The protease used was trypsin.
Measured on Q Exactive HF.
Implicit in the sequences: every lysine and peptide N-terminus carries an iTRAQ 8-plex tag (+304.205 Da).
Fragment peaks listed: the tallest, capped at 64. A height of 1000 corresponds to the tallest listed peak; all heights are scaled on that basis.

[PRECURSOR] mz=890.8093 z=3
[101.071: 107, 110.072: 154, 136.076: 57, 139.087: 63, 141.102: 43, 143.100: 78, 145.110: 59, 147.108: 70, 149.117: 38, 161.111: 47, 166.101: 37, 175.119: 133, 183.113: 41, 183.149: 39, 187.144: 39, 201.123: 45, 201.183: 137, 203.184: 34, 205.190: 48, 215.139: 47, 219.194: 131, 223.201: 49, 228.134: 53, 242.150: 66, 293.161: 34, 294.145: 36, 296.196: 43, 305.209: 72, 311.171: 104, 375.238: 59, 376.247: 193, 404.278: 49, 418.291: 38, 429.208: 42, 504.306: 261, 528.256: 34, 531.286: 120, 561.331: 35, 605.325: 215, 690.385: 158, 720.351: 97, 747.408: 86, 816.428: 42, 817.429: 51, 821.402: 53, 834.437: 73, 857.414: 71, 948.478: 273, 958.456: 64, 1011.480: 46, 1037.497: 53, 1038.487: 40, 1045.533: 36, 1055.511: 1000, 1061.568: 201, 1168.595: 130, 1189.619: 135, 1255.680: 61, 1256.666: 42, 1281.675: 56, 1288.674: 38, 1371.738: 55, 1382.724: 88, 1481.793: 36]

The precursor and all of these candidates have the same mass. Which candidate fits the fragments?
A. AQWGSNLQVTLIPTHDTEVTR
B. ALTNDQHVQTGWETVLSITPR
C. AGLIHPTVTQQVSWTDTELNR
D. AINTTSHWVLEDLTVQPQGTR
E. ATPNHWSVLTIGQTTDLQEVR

The peptide is AQWGSNLQVTLIPTHDTEVTR (A).

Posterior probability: 0.99
Annotation: 175.119 -> y1, 375.238 -> y3, 605.325 -> y5, 720.351 -> y6, 857.414 -> y7, 429.208 -> y7++, 958.456 -> y8, 1055.511 -> y9, 528.256 -> y9++, 1168.595 -> y10, 1281.675 -> y11, 1382.724 -> y12, 1481.793 -> y13, 376.247 -> b1, 504.306 -> b2, 690.385 -> b3, 747.408 -> b4, 834.437 -> b5, 948.478 -> b6, 1061.568 -> b7, 1189.619 -> b8, 1288.674 -> b9, 1037.497 -> y9-H2O, 1038.487 -> y9-NH3, 816.428 -> b5-H2O, 1371.738 -> b10-H2O, 183.113 -> VT-H2O internal, 187.144 -> TL-CO internal, 201.123 -> VT internal, 215.139 -> TL internal, 228.134 -> NL internal, 242.150 -> LQ internal, 101.071 -> Q immonium, 110.072 -> H immonium, 305.209 -> whole tag